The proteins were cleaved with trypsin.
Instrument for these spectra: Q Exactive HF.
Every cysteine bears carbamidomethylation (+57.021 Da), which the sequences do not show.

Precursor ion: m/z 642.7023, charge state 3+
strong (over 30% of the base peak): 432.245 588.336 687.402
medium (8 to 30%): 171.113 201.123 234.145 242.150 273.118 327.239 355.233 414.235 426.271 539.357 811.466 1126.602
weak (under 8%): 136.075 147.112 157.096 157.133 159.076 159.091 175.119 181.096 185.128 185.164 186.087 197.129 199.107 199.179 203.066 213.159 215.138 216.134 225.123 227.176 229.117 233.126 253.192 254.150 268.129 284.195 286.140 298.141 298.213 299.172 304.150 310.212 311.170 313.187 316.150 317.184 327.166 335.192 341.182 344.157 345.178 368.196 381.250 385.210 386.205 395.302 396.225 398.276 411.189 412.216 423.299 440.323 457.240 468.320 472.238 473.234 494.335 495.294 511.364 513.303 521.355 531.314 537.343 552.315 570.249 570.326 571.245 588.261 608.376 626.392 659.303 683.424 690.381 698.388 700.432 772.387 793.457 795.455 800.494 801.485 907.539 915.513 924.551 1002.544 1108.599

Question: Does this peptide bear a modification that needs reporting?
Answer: Negative.

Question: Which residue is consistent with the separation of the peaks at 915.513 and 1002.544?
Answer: The two peaks differ by 87.031; this matches serine (S), residue mass 87.032.

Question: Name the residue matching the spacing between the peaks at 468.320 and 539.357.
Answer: A gap of 71.037 fits alanine (A), residue mass 71.037.

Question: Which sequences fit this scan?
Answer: LGALLASGQLSDIVGVPTSK [0.99]

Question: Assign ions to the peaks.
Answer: {"y1 +K": 147.112, "y2 +S": 234.145, "y3 +T": 335.192, "y4 +P": 432.245, "y5 +V": 531.314, "y6 +G": 588.336, "y7 +V": 687.402, "y8 +I": 800.494, "y9 +D": 915.513, "y10 +S": 1002.544, "b2 +LG": 171.113, "b3 +A": 242.150, "b4 +L": 355.233, "b5 +L": 468.320, "b6 +A": 539.357, "b7 +S": 626.392, "b9 +GQ": 811.466, "b10 +L": 924.551, "b12 +SD": 1126.602, "y2-H2O": 216.134, "y3-H2O": 317.184, "y4-H2O": 414.235, "y5-H2O": 513.303, "y6-H2O": 570.326, "b7-H2O": 608.376, "b9-H2O": 793.457, "b12-H2O": 1108.599, "a4": 327.239, "a5": 440.323, "a6": 511.364, "int VG": 157.096, "int AL-CO": 157.133, "int AS": 159.076, "int PT-H2O": 181.096, "int AL": 185.128, "int IV-CO": 185.164, "int GQ": 186.087, "int VP": 197.129, "int PT": 199.107, "int LL-CO": 199.179, "int LS": 201.123, "int SD": 203.066, "int IV": 213.159, "int LL": 227.176, "int DI": 229.117, "int GVP": 254.150, "int PTS-H2O": 268.129, "int SGQ": 273.118, "int PTS": 286.140, "int LSD-H2O": 298.141, "int ALL": 298.213, "int GQL": 299.172, "int LSD": 316.150, "int ASGQ": 344.157, "int DIVG": 385.210, "int SGQL": 386.205}

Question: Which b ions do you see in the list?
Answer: b2, b3, b4, b5, b6, b7, b9, b10 and b12.

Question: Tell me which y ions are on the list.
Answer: y1, y2, y3, y4, y5, y6, y7, y8, y9 and y10.